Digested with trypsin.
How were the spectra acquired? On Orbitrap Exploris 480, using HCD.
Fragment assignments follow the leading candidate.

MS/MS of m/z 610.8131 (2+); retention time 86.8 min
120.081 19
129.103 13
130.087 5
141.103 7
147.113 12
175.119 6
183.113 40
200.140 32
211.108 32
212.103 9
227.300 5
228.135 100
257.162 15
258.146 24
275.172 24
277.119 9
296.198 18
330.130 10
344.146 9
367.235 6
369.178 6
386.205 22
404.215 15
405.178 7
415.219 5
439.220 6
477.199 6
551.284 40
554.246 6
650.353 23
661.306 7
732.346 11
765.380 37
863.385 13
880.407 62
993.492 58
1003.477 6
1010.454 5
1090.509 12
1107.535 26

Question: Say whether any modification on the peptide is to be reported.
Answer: No, none to report.

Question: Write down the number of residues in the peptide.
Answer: Residue count: 10.

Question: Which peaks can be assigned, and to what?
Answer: y1+ (147.113), y2+ (275.172), y3+ (404.215), y4+ (551.284), y5+ (650.353), y6+ (765.380), y7+ (880.407), y8+ (993.492), y9+ (1107.535), b2+ (228.135), y1-H2O+ (129.103), y1-NH3+ (130.087), y2-H2O+ (257.162), y2-NH3+ (258.146), y3-H2O+ (386.205), y7-NH3+ (863.385), y9-NH3+ (1090.509), b2-NH3+ (211.108), b4-NH3+ (439.220), b5-NH3+ (554.246), a2+ (200.140), internal FE (277.119), internal DDV (330.130), internal LDD (344.146), internal FEQ (405.178), internal DDVF (477.199), imm F (120.081)

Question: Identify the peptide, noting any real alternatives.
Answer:
1. LNLDDVFEQK, confident

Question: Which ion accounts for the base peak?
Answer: The identity of the m/z 228.135 peak is b2+: the first 2 residues (LN), charge 1+.

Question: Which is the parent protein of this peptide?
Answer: Hypersensitive-induced response protein 3 (HIR3, Q9SRH6), residues 112 to 121.

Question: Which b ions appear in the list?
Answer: b2.

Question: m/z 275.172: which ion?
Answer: m/z 275.172 is assigned as y2+, that is, the last 2 residues (QK), charge 1+.